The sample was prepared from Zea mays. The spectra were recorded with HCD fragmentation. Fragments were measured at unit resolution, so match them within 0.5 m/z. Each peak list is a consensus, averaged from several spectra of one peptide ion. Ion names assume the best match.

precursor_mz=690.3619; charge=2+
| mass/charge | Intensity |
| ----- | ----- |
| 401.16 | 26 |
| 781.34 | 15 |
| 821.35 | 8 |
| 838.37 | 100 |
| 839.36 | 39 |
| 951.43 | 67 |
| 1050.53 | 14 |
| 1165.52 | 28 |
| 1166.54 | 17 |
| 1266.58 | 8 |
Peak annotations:
781.34 y6
838.37 y7 +G
951.43 y8 +I
1050.53 y9 +V
1165.52 y10 +D
1266.58 y11 +T
821.35 y7-NH3
401.16 a4
839.36 y7 M+1
1166.54 y10 M+1
Best hit: ITDVIGTYNDLR (99%)
PTMs: none | Elemental formula: C60H98N16O21 | Matched intensity: 100% | Residues whose order the peaks leave open: T7-R12